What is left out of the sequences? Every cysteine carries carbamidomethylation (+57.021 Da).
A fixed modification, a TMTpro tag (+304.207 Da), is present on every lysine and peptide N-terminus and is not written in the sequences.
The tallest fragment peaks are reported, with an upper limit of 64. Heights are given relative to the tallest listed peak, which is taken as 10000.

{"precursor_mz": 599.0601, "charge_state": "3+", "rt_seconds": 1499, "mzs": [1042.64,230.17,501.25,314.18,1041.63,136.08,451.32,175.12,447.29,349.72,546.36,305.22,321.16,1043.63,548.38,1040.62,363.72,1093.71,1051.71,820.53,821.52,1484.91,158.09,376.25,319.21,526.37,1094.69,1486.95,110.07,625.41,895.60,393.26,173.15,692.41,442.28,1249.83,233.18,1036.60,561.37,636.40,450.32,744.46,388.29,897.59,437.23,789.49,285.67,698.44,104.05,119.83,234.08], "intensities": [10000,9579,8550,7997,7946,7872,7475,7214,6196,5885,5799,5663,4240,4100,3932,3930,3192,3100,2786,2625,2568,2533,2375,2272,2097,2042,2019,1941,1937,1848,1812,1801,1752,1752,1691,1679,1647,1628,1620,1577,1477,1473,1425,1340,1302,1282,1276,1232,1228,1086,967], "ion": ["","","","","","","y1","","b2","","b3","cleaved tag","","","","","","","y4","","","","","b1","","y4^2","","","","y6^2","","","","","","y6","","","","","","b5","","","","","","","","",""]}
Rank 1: AAVPTPAKK - high, 99%
PTMs: only the fixed ones
Chemical formula: C64[13C]21H146N14[15N]6O20
Theoretical neutral mass: 1794.1549 Da
Explained intensity: 22%
Bond coverage: 5 of 8
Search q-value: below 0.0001
Protein: Nucleolin (Ncl, P09405)
Position in protein: 72-80
Order not shown by the fragments: P4-T5, P6-K8

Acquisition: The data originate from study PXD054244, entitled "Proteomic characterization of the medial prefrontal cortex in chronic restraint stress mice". The sample derives from Mus musculus. Cleavage enzyme: trypsin. Source instrument: Orbitrap Fusion Lumos.